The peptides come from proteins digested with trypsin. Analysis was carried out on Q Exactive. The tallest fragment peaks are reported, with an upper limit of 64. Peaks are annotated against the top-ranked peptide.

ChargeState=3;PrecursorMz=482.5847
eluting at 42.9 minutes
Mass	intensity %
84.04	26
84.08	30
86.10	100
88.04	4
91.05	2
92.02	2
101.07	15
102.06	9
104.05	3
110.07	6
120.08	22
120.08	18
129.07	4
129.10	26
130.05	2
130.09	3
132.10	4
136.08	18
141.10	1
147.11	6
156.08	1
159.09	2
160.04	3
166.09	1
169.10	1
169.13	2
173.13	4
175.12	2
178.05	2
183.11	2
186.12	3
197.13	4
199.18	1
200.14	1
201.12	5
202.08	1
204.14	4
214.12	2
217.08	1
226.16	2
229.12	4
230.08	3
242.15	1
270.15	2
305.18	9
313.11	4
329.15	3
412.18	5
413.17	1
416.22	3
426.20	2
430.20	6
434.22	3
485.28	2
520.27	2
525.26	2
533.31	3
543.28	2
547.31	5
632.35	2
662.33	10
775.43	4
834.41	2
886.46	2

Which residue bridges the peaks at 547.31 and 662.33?
The observed gap, 115.02, agrees with the residue mass of aspartate (D), 115.03.

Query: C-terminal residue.
Lysine, symbol K.

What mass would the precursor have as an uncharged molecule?
1444.732 Da, i.e. (m/z − 1.00728) × 3.

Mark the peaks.
- y1 +K, 147.11
- y2 +G, 204.14
- y3 +T, 305.18
- y4 +E, 434.22
- y5 +L, 547.31
- y6 +D, 662.33
- y7 +I, 775.43
- b2 +VN, 214.12
- b3 +D, 329.15
- b4 +T, 430.20
- b5 +I, 543.28
- y1-H2O, 129.10
- y1-NH3, 130.09
- y4-H2O, 416.22
- y8-NH3, 886.46
- b4-H2O, 412.18
- b4-NH3, 413.17
- b5-H2O, 525.26
- a2, 186.12
- internal ID-CO, 201.12
- internal ND-CO, 202.08
- internal DT, 217.08
- internal ID, 229.12
- internal ND, 230.08
- internal IQ, 242.15
- immonium E-H2O, 84.04
- immonium K-NH3, 84.08
- immonium L/I, 86.10
- immonium D, 88.04
- immonium Q, 101.07
- immonium E, 102.06

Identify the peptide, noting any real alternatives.
VNDTIQIDLETGK - probable, 90%